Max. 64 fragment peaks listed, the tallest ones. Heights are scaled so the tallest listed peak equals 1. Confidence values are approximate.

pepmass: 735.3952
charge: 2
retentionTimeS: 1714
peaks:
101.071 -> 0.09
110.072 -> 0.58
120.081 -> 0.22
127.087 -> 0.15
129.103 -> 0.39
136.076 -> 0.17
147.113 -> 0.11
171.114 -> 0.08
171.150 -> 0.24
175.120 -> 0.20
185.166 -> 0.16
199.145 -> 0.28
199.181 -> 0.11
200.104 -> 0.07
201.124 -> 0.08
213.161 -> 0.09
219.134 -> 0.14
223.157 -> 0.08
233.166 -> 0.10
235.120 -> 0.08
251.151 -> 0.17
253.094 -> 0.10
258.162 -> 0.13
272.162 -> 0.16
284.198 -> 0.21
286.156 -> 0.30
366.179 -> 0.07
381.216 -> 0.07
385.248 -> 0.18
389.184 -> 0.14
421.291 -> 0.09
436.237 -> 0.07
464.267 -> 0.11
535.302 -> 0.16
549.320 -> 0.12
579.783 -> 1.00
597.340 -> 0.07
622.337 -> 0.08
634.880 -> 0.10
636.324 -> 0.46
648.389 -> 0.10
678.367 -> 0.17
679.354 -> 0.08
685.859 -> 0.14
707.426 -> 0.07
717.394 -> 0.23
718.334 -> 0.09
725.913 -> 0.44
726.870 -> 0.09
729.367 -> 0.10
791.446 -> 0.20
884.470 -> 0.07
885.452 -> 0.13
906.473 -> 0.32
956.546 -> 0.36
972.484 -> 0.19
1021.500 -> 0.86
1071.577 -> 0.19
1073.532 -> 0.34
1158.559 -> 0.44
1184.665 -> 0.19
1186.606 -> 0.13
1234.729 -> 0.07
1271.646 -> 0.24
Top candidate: VVLHDDIEIFNR 0.99
Modifications: none
Elemental formula: C66H104N18O20
Precursor mass error: +5.7 ppm
Share of listed intensity explained: 50%
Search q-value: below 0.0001
From protein: 2-oxoglutarate synthase subunit KorA (korA, Q6M1B3)
Residues: 180-191
Observed mass: 1468.776 Da
Identified fragments:
175.120,y1
436.237,y3
549.320,y4
678.367,y5
791.446,y6
906.473,y7
1021.500,y8
1158.559,y9
579.783,y9 2+
1271.646,y10
636.324,y10 2+
685.859,y11 2+
199.145,b2
171.150,a2
185.166,VL-CO internal
213.161,VL internal
223.157,LH-CO internal
251.151,LH internal
253.094,HD internal
366.179,LHD internal
110.072,Imm-H
120.081,Imm-F
Probable second peptide in the scan: IGIITSGVAYNYAK, 2+, precursor 735.41. Ions: y1 147.113, b2 171.114, b3 284.198, y3 381.216, y8 885.452, y9 972.484, y10 1073.532

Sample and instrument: Species in the dataset: Nitratidesulfovibrio vulgaris str. Hildenborough and Methanococcus maripaludis S2. Sample details: material: whole cells; medium: CCMA medium, anaerobic, 37 °C; time: stationary phase. Digestion enzyme: trypsin. Acquisition details: instrument Orbitrap Exploris 480, fragmentation HCD.